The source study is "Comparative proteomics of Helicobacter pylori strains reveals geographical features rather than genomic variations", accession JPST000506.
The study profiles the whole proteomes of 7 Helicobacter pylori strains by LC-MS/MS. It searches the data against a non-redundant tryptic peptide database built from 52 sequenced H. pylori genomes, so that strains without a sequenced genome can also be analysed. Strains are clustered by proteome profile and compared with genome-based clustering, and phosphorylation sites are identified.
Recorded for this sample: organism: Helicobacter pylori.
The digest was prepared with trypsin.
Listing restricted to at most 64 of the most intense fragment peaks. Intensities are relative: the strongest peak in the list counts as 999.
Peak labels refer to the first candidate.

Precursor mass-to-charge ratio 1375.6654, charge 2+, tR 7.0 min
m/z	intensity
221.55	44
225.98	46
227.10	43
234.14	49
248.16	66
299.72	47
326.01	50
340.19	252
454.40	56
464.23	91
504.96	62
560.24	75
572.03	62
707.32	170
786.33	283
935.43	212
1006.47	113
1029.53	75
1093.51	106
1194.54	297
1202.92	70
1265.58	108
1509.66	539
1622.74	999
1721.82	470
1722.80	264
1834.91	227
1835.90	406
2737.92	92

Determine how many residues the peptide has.
25 residues long.

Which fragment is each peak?
1622.74 -> y15, 1509.66 -> y14, 1721.82 -> y16, 1835.90 -> y17 13C, 1194.54 -> y11, 786.33 -> b7-NH3, 340.19 -> internal-PEI, 1834.91 -> y17, 935.43 -> y8, 707.32 -> y6, 1006.47 -> y9, 1265.58 -> y12, 1093.51 -> y10, 464.23 -> y4, 560.24 -> b5-NH3, 1029.53 -> b9, 234.14 -> y2, 227.10 -> internal-PE

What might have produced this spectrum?
ALYDNPEILVLDEATSALDNETESK
P(correct): 0.99

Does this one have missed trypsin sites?
Count: 0.

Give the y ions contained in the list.
y2, y4, y6, y8, y9, y10, y11, y12, y14, y15, y16 and y17.

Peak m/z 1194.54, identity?
Peak at m/z 1194.54, assigned y11: the last 11 residues (TSALDNETESK), charge 1+.